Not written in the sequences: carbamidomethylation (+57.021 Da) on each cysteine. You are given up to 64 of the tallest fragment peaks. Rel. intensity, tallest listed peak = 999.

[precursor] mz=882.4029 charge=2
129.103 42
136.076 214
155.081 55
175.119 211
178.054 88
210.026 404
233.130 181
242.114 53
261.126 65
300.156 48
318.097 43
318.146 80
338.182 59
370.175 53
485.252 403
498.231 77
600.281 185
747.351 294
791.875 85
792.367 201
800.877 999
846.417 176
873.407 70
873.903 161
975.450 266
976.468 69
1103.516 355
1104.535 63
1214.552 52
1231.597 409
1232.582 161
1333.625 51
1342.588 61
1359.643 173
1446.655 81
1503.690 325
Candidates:
1. YPGSQQQEVFDFYR (99%)
Modifications: none
Chemical formula: C81H110N20O25
Calculated mass: 1762.7951 Da
Bonds covered: 13 of 13
Stretches of unproven order: none
Fragment annotation: 136.076 is imm. Y, 155.081 is PG internal, 175.119 is y1, 233.130 is a2, 242.114 is PGS internal, 261.126 is b2, 318.146 is b3, 338.182 is y2, 370.175 is PGSQ internal, 485.252 is y3, 498.231 is PGSQQ internal, 600.281 is y4, 747.351 is y5, 791.875 is y13-H2O^2+, 792.367 is y13-NH3^2+, 800.877 is y13^2+, 846.417 is y6, 873.407 is precursor-H2O^2+, 873.903 is precursor-NH3^2+, 975.450 is y7, 1103.516 is y8, 1214.552 is y9-NH3, 1231.597 is y9, 1342.588 is y10-NH3, 1359.643 is y10, 1446.655 is y11, 1503.690 is y12

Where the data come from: Peptides were generated by digestion with trypsin. For these measurements the instrument was Q Exactive.